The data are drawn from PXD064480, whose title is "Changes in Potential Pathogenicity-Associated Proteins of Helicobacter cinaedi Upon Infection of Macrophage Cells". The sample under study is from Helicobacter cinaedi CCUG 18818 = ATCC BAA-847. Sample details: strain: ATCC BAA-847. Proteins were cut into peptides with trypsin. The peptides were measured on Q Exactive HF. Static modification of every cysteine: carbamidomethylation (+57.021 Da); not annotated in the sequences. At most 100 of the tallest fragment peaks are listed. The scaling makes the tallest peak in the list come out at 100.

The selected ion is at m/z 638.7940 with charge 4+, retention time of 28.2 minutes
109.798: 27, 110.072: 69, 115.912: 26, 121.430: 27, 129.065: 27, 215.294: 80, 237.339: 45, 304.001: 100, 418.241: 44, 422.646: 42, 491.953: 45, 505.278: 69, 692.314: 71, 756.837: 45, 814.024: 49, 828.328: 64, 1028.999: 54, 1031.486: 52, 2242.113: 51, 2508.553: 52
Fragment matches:
110.072,immonium H
418.241,y4
505.278,y5
692.314,y13(2+)
756.837,y14(2+)
828.328,b9
1031.486,y10
Candidate peptides:
1) LSGM(+15.99)HGGGDIVESQHNSTSHSAATR (90%)
Modified residues: oxidation on M4; Chemical formula: C101H162N36O40S; Intensity explained: 40%; Species: Helicobacter cinaedi; Observed mass: 2551.147 Da; Order not fixed by the main ion series: L1-D9, I10-V11, S13-H15, N16-H20, A22-R25